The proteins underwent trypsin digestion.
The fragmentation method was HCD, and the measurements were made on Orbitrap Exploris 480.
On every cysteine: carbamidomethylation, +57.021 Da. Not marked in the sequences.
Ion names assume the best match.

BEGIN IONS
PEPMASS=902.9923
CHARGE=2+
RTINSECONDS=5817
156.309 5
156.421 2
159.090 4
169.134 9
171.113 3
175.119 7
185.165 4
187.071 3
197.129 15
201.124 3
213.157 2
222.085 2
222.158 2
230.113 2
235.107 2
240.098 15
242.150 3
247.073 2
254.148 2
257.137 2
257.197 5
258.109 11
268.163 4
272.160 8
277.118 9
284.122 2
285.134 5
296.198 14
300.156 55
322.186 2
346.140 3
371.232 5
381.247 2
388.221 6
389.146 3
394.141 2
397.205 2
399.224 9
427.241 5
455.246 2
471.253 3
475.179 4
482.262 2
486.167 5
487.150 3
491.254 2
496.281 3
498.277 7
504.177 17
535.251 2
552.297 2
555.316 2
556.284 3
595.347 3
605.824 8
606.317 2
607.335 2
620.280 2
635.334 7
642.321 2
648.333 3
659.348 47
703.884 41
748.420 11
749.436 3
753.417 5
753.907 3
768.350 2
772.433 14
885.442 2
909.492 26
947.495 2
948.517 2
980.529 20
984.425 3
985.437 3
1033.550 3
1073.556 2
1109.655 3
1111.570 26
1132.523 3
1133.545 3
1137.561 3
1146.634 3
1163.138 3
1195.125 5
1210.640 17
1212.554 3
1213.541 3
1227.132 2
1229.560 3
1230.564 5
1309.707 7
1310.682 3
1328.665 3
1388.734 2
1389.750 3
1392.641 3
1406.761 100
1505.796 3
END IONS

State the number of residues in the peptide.
18 amino acid residues.

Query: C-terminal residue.
That is arginine (R).

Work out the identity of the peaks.
175.119 = y1, 491.254 = y5, 659.348 = y7, 772.433 = y8, 909.492 = y9, 455.246 = y9^2+, 980.529 = y10, 1111.570 = y11, 556.284 = y11^2+, 1210.640 = y12, 605.824 = y12^2+, 1309.707 = y13, 1406.761 = y14, 703.884 = y14^2+, 753.417 = y15^2+, 187.071 = b2, 300.156 = b3, 399.224 = b4, 496.281 = b5, 595.347 = b6, 1033.550 = b10, 1146.634 = b11, 642.321 = y7-NH3, 272.160 = a3, 371.232 = a4, 169.134 = int VP-CO, 197.129 = int VP, 230.113 = int AGT, 296.198 = int VPV, 322.186 = int AHL, 427.241 = int PVVM, 498.277 = int PVVMA, 635.334 = int PVVMAH

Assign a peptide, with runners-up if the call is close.
ADIVPVVMAHLPAGTSAR [firm, 99%]